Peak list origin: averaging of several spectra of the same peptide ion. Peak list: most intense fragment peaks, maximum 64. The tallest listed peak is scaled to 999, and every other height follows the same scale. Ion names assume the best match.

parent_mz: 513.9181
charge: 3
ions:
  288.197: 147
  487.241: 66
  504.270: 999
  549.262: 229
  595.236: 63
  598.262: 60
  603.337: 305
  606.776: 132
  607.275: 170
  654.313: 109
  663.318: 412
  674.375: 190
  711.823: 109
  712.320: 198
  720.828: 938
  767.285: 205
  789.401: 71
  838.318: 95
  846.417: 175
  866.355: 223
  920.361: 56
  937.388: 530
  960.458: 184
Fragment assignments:
ion	m/z
y2	288.197
y4	504.270
y5	603.337
y6	674.375
y7	789.401
y8	846.417
y9	960.458
y10++	549.262
y11++	606.776
y12++	663.318
y13++	720.828
b8	866.355
b9	937.388
y4-NH3	487.241
y11-NH3++	598.262
y12-H2O++	654.313
y13-H2O++	711.823
y13-NH3++	712.320
b9-NH3	920.361
y11++ isotope	607.275
Plausible peptides:
  VDLDHNGDAVSELR [confident, 99%]
PTMs: none | Molecular formula: C63H102N20O25 | Cleavages seen: 11 of 13 | Residues the ladder does not order: S11-E12, L13-R14

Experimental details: Source species: Zea mays. The method of fragmentation was CID.